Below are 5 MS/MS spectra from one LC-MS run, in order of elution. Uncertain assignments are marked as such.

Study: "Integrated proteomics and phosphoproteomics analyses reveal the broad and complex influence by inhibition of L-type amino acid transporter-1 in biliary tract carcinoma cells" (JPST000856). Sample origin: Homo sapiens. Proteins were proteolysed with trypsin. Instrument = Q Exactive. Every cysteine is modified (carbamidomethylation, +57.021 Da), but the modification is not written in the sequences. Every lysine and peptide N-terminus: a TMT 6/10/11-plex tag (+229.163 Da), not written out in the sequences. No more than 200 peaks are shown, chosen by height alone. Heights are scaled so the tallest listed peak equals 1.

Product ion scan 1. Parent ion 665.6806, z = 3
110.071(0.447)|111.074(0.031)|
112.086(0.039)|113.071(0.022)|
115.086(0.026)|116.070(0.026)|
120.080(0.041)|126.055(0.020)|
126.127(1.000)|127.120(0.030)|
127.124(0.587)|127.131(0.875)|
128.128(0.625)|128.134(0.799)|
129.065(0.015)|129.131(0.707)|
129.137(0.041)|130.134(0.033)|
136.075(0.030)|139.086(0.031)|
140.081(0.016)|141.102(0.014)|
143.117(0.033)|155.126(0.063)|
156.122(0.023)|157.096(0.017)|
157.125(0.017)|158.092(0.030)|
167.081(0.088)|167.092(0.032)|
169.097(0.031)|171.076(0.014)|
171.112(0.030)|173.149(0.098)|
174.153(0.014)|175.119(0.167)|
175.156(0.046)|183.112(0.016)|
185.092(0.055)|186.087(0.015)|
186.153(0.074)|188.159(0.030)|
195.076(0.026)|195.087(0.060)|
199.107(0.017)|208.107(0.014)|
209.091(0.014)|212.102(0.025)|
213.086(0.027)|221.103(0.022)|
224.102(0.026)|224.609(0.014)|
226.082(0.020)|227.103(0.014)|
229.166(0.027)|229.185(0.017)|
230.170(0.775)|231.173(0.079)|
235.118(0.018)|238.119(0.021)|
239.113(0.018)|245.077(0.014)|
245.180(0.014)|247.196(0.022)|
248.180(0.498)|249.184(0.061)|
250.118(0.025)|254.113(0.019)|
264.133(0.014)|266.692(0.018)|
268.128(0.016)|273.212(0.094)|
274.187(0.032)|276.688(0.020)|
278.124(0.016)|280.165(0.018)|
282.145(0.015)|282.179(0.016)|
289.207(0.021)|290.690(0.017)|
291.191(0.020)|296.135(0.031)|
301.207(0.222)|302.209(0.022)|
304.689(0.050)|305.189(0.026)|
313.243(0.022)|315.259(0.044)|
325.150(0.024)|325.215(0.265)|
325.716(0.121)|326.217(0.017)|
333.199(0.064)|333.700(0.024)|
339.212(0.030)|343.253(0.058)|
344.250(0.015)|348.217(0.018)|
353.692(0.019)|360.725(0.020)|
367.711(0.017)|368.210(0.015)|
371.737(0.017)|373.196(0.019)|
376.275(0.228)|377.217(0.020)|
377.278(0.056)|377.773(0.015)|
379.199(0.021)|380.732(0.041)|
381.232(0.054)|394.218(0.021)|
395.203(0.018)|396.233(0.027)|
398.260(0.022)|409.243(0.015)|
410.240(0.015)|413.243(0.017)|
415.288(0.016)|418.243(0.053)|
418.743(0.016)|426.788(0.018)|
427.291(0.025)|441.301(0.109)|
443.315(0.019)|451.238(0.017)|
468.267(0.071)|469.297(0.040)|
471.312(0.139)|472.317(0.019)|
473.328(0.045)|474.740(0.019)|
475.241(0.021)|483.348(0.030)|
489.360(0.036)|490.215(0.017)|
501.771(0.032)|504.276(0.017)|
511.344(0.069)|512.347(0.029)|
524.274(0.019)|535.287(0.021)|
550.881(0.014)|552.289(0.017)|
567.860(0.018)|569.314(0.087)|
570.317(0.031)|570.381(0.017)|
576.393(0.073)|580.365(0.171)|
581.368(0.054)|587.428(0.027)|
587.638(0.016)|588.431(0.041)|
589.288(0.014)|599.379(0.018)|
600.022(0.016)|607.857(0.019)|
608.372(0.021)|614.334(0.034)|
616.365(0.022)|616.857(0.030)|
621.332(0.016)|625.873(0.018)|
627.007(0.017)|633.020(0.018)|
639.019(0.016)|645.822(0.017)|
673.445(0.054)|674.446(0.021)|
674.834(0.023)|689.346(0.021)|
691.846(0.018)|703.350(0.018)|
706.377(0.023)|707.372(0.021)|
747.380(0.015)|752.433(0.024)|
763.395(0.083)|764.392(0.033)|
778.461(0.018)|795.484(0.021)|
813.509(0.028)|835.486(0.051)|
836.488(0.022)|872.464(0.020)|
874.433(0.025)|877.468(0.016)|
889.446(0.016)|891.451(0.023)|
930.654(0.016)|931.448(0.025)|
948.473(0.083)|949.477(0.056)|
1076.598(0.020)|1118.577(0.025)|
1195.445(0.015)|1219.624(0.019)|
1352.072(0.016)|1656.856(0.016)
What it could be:
  APLS(+79.97)PTGLGQGHTGHVR with an M+1 precursor - 95%
Modified residues: phosphorylation on S4 | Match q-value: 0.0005 | From protein: Rho guanine nucleotide exchange factor 17 (ARHGEF17, Q96PE2) | Residues: 1958-1974
Interpreted peaks: [(175.12, "y1"), (274.19, "y2"), (468.27, "y4"), (569.31, "y5"), (706.38, "y6"), (353.69, "y6++"), (763.40, "y7"), (891.45, "y8"), (948.47, "y9"), (474.74, "y9++"), (1118.58, "y11"), (1219.62, "y12"), (301.21, "b1"), (398.26, "b2"), (511.34, "b3"), (158.09, "y1-NH3"), (394.22, "y3-NH3"), (451.24, "y4-NH3"), (552.29, "y5-NH3"), (689.35, "y6-NH3"), (373.20, "y7-H2O++"), (874.43, "y8-NH3"), (931.45, "y9-NH3"), (580.37, "b4-H3PO4"), (778.46, "b6-H3PO4"), (835.49, "b7-H3PO4"), (273.21, "a1"), (483.35, "a3"), (278.12, "internal-GHT-H2O"), (296.14, "internal-GHT"), (395.20, "internal-TGHV"), (110.07, "imm(H)"), (112.09, "imm(R-NH3)"), (230.17, "tag ion"), (126.13, "tag reporter"), (127.12, "tag reporter"), (127.12, "tag reporter"), (127.13, "tag reporter"), (128.13, "tag reporter"), (128.13, "tag reporter"), (129.13, "tag reporter"), (129.14, "tag reporter"), (130.13, "tag reporter"), (111.07, "imm(H) M+1"), (231.17, "tag ion M+1"), (302.21, "b1 M+1"), (475.24, "y9++ M+1"), (512.35, "b3 M+1"), (570.32, "y5 M+1"), (581.37, "b4-H3PO4 M+1"), (764.39, "y7 M+1"), (836.49, "b7-H3PO4 M+1"), (949.48, "y9 M+1")]

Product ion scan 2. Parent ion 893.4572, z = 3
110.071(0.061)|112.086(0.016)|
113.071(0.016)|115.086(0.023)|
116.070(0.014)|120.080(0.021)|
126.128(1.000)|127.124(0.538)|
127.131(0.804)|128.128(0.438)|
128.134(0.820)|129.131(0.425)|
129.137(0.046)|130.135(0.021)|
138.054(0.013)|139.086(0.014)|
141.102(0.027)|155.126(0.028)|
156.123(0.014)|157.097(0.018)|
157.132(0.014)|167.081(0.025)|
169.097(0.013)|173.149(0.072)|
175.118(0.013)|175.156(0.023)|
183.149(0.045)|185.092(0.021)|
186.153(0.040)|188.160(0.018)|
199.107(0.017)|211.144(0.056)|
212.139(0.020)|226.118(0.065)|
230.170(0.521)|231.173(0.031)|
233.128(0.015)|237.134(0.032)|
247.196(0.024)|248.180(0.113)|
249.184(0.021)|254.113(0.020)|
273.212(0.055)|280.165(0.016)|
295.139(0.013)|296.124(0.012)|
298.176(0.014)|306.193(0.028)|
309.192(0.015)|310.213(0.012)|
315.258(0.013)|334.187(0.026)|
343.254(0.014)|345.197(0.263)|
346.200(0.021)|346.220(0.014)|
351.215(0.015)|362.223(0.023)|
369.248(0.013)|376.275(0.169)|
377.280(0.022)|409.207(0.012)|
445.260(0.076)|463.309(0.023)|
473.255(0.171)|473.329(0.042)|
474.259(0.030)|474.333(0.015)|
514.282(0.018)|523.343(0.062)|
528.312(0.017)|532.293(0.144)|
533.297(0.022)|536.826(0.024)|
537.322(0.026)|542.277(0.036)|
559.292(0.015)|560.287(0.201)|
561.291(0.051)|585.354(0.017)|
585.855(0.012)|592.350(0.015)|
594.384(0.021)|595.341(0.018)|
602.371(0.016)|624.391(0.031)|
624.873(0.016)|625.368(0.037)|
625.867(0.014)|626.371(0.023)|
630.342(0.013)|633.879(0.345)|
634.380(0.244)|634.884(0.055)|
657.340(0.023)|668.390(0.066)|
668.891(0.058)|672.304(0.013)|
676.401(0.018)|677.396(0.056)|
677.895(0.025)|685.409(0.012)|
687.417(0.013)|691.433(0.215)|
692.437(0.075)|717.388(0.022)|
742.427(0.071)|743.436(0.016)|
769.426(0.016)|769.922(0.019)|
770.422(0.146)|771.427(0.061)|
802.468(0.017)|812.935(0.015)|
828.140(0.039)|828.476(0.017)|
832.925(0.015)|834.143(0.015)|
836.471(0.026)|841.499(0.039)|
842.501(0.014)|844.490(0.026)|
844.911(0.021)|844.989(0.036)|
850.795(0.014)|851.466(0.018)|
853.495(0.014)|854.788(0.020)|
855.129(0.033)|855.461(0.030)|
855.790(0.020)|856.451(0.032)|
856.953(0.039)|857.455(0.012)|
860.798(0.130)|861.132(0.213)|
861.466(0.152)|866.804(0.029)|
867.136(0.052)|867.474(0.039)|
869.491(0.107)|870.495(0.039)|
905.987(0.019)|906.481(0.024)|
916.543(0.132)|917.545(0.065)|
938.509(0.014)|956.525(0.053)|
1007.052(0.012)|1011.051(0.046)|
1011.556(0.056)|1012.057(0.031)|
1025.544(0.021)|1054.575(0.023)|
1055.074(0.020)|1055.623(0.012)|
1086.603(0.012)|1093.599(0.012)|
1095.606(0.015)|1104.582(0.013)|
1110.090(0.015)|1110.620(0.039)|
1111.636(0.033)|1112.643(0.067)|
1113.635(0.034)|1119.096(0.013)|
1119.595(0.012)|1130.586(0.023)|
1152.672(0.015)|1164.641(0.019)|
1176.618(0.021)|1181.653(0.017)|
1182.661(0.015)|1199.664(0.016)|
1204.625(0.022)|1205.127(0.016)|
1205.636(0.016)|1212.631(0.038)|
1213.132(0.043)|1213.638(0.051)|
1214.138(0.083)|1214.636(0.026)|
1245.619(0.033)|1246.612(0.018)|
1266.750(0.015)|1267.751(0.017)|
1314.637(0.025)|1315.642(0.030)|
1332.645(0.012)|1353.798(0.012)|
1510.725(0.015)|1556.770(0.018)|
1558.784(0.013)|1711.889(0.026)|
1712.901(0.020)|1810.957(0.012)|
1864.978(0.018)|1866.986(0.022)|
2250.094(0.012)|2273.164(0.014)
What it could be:
  DQSPLVSSSDS(+79.97)PPRPQPAFK - 99%
Modified residues: phosphorylation on S11 | Precursor error: -0.8 ppm | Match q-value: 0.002 | From protein: Reticulon-4 (RTN4, Q9NQC3) | Residues: 5-24
Interpreted peaks: [(376.28, "y1"), (523.34, "y2"), (594.38, "y3"), (691.43, "y4"), (346.22, "y4++"), (916.54, "y6"), (536.83, "y7++"), (585.35, "y8++"), (1266.75, "y9"), (633.88, "y9++"), (345.20, "b1"), (473.26, "b2"), (560.29, "b3"), (657.34, "b4"), (770.42, "b5"), (869.49, "b6"), (956.53, "b7"), (1130.59, "b9"), (1245.62, "b10"), (802.47, "y5-NH3"), (1055.62, "y7-NH3"), (528.31, "y7-NH3++"), (1152.67, "y8-NH3"), (625.37, "y9-NH3++"), (668.39, "y10-H3PO4++"), (769.43, "y12-H3PO4++"), (812.94, "y13-H3PO4++"), (1711.89, "y14-H3PO4"), (856.45, "y14-H3PO4++"), (1810.96, "y15-H3PO4"), (905.99, "y15-H3PO4++"), (1011.05, "y17-H3PO4++"), (1054.58, "y18-H3PO4++"), (542.28, "b3-H2O"), (938.51, "b7-H2O"), (1025.54, "b8-H2O"), (1314.64, "b11-H3PO4"), (832.93, "b14-H3PO4++"), (445.26, "a2"), (532.29, "a3"), (742.43, "a5"), (841.50, "a6"), (860.80, "prec-H3PO4+++"), (141.10, "internal-PA-CO"), (157.10, "internal-SP-CO"), (167.08, "internal-SP-H2O"), (169.10, "internal-PA"), (183.15, "internal-PL-CO"), (185.09, "internal-SP"), (211.14, "internal-PL"), (226.12, "internal-PQ"), (280.17, "internal-SPL-H2O"), (298.18, "internal-SPL"), (310.21, "internal-PLV"), (351.22, "internal-PPR"), (112.09, "imm(R-NH3)"), (120.08, "imm(F)"), (230.17, "tag ion"), (126.13, "tag reporter"), (127.12, "tag reporter"), (127.13, "tag reporter"), (128.13, "tag reporter"), (128.13, "tag reporter"), (129.13, "tag reporter"), (129.14, "tag reporter"), (130.14, "tag reporter"), (231.17, "tag ion M+1"), (346.20, "b1 M+1"), (377.28, "y1 M+1"), (474.26, "b2 M+1"), (533.30, "a3 M+1"), (561.29, "b3 M+1"), (585.86, "y8++ M+1"), (625.87, "y9-NH3++ M+1"), (634.38, "y9++ M+1"), (634.88, "y9++ M+2"), (668.89, "y10-H3PO4++ M+1"), (692.44, "y4 M+1"), (743.44, "a5 M+1"), (769.92, "y12-H3PO4++ M+1"), (771.43, "b5 M+1"), (842.50, "a6 M+1"), (856.95, "y14-H3PO4++ M+1"), (857.46, "y14-H3PO4++ M+2"), (861.13, "prec-H3PO4+++ M+1"), (861.47, "prec-H3PO4+++ M+2"), (870.50, "b6 M+1"), (906.48, "y15-H3PO4++ M+1"), (917.55, "y6 M+1"), (1011.56, "y17-H3PO4++ M+1"), (1012.06, "y17-H3PO4++ M+2"), (1055.07, "y18-H3PO4++ M+1"), (1246.61, "b10 M+1"), (1267.75, "y9 M+1"), (1315.64, "b11-H3PO4 M+1"), (1712.90, "y14-H3PO4 M+1")]

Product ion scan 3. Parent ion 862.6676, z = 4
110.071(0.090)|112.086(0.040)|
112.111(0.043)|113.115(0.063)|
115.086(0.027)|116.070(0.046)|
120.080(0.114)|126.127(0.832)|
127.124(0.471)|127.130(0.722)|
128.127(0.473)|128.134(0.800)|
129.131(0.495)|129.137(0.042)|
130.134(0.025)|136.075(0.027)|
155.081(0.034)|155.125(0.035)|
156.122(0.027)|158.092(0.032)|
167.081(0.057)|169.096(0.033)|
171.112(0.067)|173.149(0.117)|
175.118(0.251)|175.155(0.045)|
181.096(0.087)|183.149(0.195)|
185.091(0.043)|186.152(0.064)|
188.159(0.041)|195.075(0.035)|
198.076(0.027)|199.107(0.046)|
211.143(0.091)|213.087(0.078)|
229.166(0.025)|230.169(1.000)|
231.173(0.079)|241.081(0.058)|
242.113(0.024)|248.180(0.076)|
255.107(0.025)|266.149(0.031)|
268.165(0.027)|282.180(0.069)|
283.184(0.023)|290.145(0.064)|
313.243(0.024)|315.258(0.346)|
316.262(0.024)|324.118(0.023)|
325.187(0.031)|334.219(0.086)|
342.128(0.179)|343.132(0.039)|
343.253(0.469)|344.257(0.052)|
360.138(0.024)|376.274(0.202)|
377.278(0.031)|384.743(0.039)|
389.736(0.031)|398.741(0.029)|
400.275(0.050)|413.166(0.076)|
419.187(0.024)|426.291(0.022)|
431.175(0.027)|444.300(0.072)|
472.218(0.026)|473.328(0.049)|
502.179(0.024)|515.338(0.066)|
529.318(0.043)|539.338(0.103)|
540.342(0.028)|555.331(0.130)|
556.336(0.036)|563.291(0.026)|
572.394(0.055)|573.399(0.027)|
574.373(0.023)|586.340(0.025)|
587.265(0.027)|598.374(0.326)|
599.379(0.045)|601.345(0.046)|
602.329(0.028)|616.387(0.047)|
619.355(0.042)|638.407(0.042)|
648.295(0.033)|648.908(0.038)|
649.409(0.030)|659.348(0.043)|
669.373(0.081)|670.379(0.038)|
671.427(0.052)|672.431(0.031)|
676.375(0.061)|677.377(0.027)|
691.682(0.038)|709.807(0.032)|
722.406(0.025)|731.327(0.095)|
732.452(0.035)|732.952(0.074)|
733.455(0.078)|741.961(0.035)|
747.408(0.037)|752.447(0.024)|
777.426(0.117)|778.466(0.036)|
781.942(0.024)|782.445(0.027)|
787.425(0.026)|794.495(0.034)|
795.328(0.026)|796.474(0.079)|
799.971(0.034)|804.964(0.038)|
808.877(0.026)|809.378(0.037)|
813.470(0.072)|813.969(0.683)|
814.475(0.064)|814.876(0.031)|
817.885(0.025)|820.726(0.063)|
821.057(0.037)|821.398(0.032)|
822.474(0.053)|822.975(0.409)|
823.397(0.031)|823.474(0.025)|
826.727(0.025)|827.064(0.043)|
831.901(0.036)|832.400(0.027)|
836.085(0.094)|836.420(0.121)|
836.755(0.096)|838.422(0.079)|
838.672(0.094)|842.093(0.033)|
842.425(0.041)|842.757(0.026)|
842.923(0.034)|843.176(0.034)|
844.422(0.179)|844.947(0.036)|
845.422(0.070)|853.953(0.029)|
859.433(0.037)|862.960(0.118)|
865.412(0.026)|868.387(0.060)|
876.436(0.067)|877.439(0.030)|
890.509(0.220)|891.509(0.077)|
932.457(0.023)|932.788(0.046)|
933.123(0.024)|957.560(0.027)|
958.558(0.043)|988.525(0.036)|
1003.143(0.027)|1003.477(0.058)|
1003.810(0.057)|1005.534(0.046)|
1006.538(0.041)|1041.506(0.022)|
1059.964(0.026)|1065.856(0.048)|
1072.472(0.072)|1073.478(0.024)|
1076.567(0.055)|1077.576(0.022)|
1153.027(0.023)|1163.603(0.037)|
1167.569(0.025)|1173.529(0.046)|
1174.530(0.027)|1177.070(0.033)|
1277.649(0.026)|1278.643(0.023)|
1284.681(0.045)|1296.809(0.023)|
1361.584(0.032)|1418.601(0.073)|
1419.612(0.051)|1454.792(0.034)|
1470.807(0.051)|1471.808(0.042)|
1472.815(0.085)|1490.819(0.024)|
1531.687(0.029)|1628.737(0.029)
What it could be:
  LPDS(+79.97)SNKIEEDRCSNSADITGPSFIR with an M+1 precursor - 30%
  LPDSSNKIEEDRCS(+79.97)NSADITGPSFIR with an M+1 precursor - 20%
  LPDSS(+79.97)NKIEEDRCSNSADITGPSFIR with an M+1 precursor - 20%
  LPDS(+79.97)SNKIEEDRCSN(+0.98)SADITGPSFIR - 10%
  something else - 20%
Interpreted peaks (top candidate): [(175.12, "y1"), (619.36, "y5"), (676.38, "y6"), (777.43, "y7"), (890.51, "y8"), (1005.53, "y9"), (1076.57, "y10"), (1163.60, "y11"), (1277.65, "y12"), (842.09, "y20+++"), (343.25, "b1"), (555.33, "b3"), (158.09, "y1-NH3"), (601.35, "y5-H2O"), (602.33, "y5-NH3"), (659.35, "y6-NH3"), (831.90, "y15-H2O++"), (315.26, "a1"), (242.11, "internal-GPS"), (112.09, "imm(R-NH3)"), (120.08, "imm(F)"), (230.17, "tag ion"), (126.13, "tag reporter"), (127.12, "tag reporter"), (127.13, "tag reporter"), (128.13, "tag reporter"), (128.13, "tag reporter"), (129.13, "tag reporter"), (129.14, "tag reporter"), (130.13, "tag reporter"), (231.17, "tag ion M+1"), (316.26, "a1 M+1"), (344.26, "b1 M+1"), (556.34, "b3 M+1"), (677.38, "y6 M+1"), (832.40, "y15-H2O++ M+1"), (842.43, "y20+++ M+1"), (842.76, "y20+++ M+2"), (891.51, "y8 M+1"), (1006.54, "y9 M+1"), (1077.58, "y10 M+1"), (1278.64, "y12 M+1")]

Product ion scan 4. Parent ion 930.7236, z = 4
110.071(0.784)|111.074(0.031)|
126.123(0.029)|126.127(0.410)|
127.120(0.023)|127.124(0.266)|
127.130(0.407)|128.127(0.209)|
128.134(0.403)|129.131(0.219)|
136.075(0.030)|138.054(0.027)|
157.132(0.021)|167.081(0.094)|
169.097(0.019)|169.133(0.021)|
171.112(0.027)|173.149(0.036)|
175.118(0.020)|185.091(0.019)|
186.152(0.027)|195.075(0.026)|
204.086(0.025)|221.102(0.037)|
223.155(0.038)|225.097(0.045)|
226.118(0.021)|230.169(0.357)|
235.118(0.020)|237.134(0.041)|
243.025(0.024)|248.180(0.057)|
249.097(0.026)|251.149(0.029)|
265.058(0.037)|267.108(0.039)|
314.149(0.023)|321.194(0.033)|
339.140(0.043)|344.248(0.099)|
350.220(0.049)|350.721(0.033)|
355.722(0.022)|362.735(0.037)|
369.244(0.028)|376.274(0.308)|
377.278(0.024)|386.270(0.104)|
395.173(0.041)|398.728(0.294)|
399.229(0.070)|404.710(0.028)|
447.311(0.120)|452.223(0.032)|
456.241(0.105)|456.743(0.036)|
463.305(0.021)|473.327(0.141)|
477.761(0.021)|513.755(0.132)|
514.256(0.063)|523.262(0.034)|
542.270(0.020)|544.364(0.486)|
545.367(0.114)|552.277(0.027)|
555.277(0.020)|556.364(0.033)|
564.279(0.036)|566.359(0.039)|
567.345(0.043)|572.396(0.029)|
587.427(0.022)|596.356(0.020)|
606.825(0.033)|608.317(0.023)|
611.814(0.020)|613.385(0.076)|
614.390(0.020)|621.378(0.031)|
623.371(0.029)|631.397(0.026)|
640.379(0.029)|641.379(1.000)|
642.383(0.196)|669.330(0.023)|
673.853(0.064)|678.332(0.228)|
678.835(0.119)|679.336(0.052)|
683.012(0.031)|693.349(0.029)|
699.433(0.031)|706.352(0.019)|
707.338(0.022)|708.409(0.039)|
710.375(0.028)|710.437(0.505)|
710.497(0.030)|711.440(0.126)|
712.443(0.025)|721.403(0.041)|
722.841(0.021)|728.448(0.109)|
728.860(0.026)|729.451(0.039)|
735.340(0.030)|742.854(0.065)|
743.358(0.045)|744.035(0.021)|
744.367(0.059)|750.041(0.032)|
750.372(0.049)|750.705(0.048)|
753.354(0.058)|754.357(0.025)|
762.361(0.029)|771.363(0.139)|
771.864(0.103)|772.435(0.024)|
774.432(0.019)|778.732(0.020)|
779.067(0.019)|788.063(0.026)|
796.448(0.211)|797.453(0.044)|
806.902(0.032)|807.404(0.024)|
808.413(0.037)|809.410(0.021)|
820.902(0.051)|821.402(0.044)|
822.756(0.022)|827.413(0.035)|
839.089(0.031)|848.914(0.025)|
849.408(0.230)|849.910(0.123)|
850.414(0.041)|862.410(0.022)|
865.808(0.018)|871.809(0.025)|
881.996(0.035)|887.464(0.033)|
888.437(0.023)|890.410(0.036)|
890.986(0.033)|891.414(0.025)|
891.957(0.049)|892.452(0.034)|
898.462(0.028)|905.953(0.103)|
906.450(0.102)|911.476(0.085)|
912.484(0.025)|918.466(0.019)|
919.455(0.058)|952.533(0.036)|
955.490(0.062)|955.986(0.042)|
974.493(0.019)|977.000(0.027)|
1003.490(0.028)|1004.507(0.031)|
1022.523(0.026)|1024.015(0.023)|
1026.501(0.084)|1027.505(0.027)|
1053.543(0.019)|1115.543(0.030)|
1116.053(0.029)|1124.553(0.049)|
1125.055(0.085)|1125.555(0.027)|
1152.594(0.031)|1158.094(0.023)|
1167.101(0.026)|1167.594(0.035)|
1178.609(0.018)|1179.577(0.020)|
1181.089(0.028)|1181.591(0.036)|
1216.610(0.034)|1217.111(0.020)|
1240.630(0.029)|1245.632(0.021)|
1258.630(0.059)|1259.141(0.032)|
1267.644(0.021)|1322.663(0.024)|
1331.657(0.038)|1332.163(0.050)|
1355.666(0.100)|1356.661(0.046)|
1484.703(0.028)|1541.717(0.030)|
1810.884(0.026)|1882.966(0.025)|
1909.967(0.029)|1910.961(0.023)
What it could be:
  RPTPN(+0.98)DDTLDEGVGLVHS(+79.97)NIATEHIPSPAK - 90%
Modified residues: deamidation on N5 and phosphorylation on S18 | Precursor error: +1.2 ppm | From protein: Hydroxymethylglutaryl-CoA synthase, cytoplasmic (HMGCS1, Q01581) | Residues: 469-498
Interpreted peaks: [(376.27, "y1"), (447.31, "y2"), (544.36, "y3"), (631.40, "y4"), (728.45, "y5"), (827.41, "y21+++"), (386.27, "b1"), (796.45, "b5"), (398.73, "b5++"), (911.48, "b6"), (456.24, "b6++"), (1026.50, "b7"), (513.76, "b7++"), (564.28, "b8++"), (1240.63, "b9"), (1355.67, "b10"), (678.33, "b10++"), (1484.70, "b11"), (742.85, "b11++"), (1541.72, "b12"), (771.36, "b12++"), (820.90, "b13++"), (849.41, "b14++"), (1810.88, "b15"), (905.95, "b15++"), (1909.97, "b16"), (955.49, "b16++"), (1024.02, "b17++"), (683.01, "b17+++"), (1115.54, "b29+++"), (613.39, "y4-H2O"), (710.44, "y5-H2O"), (355.72, "y5-H2O++"), (566.36, "b3-H2O"), (567.35, "b3-NH3"), (555.28, "b8-H2O++"), (611.81, "b9-H2O++"), (669.33, "b10-H2O++"), (762.36, "b12-H2O++"), (167.08, "internal-PS-H2O"), (169.10, "internal-PA"), (171.11, "internal-GL"), (185.09, "internal-PS"), (223.16, "internal-HI-CO"), (237.13, "internal-VH"), (249.10, "internal-EH-H2O"), (251.15, "internal-HI"), (267.11, "internal-EH"), (350.22, "internal-LVH"), (110.07, "imm(H)"), (230.17, "tag ion"), (126.12, "tag reporter"), (126.13, "tag reporter"), (127.12, "tag reporter"), (127.12, "tag reporter"), (127.13, "tag reporter"), (128.13, "tag reporter"), (128.13, "tag reporter"), (129.13, "tag reporter"), (111.07, "imm(H) M+1"), (377.28, "y1 M+1"), (399.23, "b5++ M+1"), (456.74, "b6++ M+1"), (514.26, "b7++ M+1"), (545.37, "y3 M+1"), (614.39, "y4-H2O M+1"), (678.84, "b10++ M+1"), (679.34, "b10++ M+2"), (711.44, "y5-H2O M+1"), (712.44, "y5-H2O M+2"), (729.45, "y5 M+1"), (743.36, "b11++ M+1"), (771.86, "b12++ M+1"), (797.45, "b5 M+1"), (821.40, "b13++ M+1"), (849.91, "b14++ M+1"), (850.41, "b14++ M+2"), (906.45, "b15++ M+1"), (912.48, "b6 M+1"), (955.99, "b16++ M+1"), (1027.51, "b7 M+1"), (1356.66, "b10 M+1"), (1910.96, "b16 M+1")]

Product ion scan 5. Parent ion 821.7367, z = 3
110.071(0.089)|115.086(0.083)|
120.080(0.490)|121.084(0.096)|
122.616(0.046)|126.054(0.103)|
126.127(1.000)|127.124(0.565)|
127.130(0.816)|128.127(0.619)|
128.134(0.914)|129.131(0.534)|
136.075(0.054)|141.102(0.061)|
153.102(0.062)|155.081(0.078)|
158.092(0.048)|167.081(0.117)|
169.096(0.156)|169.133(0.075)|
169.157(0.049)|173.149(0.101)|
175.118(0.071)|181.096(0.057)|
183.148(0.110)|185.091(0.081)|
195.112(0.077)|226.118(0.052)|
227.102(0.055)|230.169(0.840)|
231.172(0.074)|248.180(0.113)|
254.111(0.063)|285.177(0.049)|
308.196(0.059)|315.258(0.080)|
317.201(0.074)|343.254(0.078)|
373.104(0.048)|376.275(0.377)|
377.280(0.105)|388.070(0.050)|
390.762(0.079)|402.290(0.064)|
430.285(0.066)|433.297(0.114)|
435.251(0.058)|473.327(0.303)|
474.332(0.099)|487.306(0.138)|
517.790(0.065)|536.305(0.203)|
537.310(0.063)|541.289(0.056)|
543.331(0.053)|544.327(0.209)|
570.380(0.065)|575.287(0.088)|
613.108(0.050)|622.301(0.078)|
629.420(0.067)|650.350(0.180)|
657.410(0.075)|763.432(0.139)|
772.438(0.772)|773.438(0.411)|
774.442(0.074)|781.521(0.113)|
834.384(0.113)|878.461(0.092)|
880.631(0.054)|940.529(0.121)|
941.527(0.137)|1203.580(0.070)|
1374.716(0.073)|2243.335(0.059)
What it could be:
  SLGGLDPAFTS(+79.97)TEDLNCK - 45%
  SLGGLDPAFT(+79.97)STEDLNCK - 35%
  SLGGLDPAFTST(+79.97)EDLNCK - 20%
From protein: Signal-induced proliferation-associated 1-like protein 3 (SIPA1L3, O60292) | Residues: 391-408
Interpreted peaks (top candidate): [(376.28, "y1"), (536.31, "y2"), (650.35, "y3"), (763.43, "y4"), (878.46, "y5"), (317.20, "b1"), (430.29, "b2"), (487.31, "b3"), (544.33, "b4"), (657.41, "b5"), (772.44, "b6"), (940.53, "b8"), (402.29, "a2"), (629.42, "a5"), (120.08, "imm(F)"), (230.17, "tag ion"), (126.13, "tag reporter"), (127.12, "tag reporter"), (127.13, "tag reporter"), (128.13, "tag reporter"), (128.13, "tag reporter"), (129.13, "tag reporter"), (121.08, "imm(F) M+1"), (231.17, "tag ion M+1"), (377.28, "y1 M+1"), (537.31, "y2 M+1"), (773.44, "b6 M+1"), (774.44, "b6 M+2"), (941.53, "b8 M+1")]